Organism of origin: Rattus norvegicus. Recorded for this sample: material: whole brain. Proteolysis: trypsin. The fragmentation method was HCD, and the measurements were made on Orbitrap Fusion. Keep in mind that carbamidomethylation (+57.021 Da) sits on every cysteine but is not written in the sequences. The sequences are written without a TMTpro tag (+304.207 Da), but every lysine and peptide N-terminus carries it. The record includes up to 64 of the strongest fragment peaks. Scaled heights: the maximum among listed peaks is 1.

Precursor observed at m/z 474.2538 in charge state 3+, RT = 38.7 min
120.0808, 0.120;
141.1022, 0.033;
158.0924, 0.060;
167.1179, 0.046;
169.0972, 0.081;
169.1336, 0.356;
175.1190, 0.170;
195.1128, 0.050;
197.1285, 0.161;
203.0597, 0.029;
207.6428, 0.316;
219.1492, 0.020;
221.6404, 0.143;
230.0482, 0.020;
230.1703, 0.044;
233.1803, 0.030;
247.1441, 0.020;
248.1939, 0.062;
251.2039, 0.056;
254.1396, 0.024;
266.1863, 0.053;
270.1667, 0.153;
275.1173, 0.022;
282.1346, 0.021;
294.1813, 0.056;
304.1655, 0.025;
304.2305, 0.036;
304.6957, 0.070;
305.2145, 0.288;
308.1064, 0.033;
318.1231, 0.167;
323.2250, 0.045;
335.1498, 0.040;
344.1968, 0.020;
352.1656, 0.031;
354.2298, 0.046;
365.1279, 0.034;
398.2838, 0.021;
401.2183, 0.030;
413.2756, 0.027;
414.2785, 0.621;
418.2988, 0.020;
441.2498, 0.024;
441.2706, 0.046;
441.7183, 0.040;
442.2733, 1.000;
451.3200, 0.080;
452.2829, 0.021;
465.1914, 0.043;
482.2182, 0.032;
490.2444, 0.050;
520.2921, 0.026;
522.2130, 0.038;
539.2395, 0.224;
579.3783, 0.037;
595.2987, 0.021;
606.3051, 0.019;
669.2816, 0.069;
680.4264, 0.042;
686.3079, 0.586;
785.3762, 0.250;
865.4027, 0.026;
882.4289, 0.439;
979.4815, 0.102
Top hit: HPPVFGFCR
Confidence: 0.99
Not ruled out: nothing close
Mods: only the fixed ones
Theoretical neutral mass: 1419.7406 Da
Share of listed intensity explained: 80%
Bond coverage: 8 of 8
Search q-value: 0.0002
Peak annotations: [(442.2733, "b1"), (414.2785, "a1"), (686.3079, "y5"), (882.4289, "y7"), (169.1336, "internal PV-CO"), (305.2145, "cleaved tag"), (785.3762, "y6"), (539.2395, "y4"), (175.1190, "y1"), (318.1231, "y2-NH3"), (197.1285, "internal PV"), (270.1667, "b2 2+"), (221.6404, "b1 2+"), (120.0808, "immonium F"), (979.4815, "y8"), (669.2816, "y5-NH3"), (158.0924, "y1-NH3"), (294.1813, "internal PPV"), (195.1128, "internal PP"), (490.2444, "y8 2+"), (167.1179, "internal PP-CO"), (465.1914, "y3-NH3"), (335.1498, "y2"), (441.7183, "y7 2+"), (522.2130, "y4-NH3"), (365.1279, "internal GFC"), (308.1064, "internal FC"), (482.2182, "y3"), (352.1656, "internal FGF"), (401.2183, "internal PVFG"), (865.4027, "y7-NH3"), (304.1655, "internal VFG"), (441.2498, "internal PPVF"), (344.1968, "internal PVF"), (219.1492, "internal VF-CO"), (247.1441, "internal VF")]